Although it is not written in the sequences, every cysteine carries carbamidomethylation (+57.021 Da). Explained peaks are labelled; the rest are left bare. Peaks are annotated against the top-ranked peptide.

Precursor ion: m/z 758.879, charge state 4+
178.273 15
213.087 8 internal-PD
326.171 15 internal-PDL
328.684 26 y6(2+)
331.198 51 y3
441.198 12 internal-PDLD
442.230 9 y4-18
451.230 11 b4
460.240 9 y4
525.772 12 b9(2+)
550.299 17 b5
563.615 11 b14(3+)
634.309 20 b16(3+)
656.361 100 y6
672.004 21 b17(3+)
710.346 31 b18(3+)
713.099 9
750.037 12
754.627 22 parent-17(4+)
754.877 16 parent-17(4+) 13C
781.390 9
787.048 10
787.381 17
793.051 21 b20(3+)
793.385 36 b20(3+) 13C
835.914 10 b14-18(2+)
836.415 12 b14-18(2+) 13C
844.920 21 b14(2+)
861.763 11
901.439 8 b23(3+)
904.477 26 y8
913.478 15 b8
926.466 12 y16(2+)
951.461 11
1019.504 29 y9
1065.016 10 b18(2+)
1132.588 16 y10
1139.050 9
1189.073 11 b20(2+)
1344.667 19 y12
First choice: LAEHVTYVHMHNKQPDLDFTPVEPSK
Chance of being right: 0.99
Other contenders: none
Backbone bonds with an ion: 12 of 25; Source protein: DNA replication licensing factor MCM7 (MCM7, P38132); Position in protein: 612-637; Taxon: Saccharomyces cerevisiae; Precursor neutral mass: 3031.487 Da; Order taken from the database: L1-H4, T6-V8, H11-Q14, P15-D16, F19-T20, P21-V22, P24-K26

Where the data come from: Source species: Saccharomyces cerevisiae. Crosslinking mass spectrometry was used to check the 3D organisation of the phosphorylated MCM2-7 double hexamer bound to Sld3-Sld7, especially the flexible Sld3/7 regions, in support of cryo-EM models. A single BS3-crosslinked preparation was digested and fractionated by size exclusion chromatography, and each fraction was analysed by LC-MS/MS, with some fractions injected twice. Conditions of this sample: run type: fraction series; material: purified MCM2-7 double hexamer-Sld3/Sld7 protein complex; treatment: BS3 crosslinking; dose: 5 mM BS3; extract: tryptic peptides, size exclusion enriched crosslinked peptides; fraction: SEC fraction 6. The enzyme used for digestion was trypsin. Instrument | Orbitrap Fusion Lumos.